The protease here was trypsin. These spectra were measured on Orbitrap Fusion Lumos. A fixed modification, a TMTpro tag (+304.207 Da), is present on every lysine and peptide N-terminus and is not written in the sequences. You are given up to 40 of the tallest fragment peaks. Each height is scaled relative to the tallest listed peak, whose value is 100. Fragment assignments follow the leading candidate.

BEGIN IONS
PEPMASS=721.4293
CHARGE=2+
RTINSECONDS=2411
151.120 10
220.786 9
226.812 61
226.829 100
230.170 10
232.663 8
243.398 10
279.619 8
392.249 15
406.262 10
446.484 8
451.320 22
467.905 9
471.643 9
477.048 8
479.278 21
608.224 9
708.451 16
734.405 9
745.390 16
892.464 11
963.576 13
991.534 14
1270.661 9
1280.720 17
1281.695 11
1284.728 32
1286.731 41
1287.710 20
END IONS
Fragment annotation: 392.249 -> b1+; 451.320 -> y1+; 479.278 -> b2+; 708.451 -> y4+; 734.405 -> b5+; 892.464 -> b7+; 963.576 -> y7+; 991.534 -> b8+
Likeliest peptide: SSPSASAVK
Probability correct: 98%
PTMs: only the fixed ones
Molecular formula: C50[13C]14H110N12[15N]4O20
Calculated mass: 1440.8433 Da
Precursor error: +0.5 ppm
Intensity explained: 23%
Backbone bonds with an ion: 5 of 8
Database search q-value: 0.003
Residues whose order the peaks leave open: P3-A5, S6-A7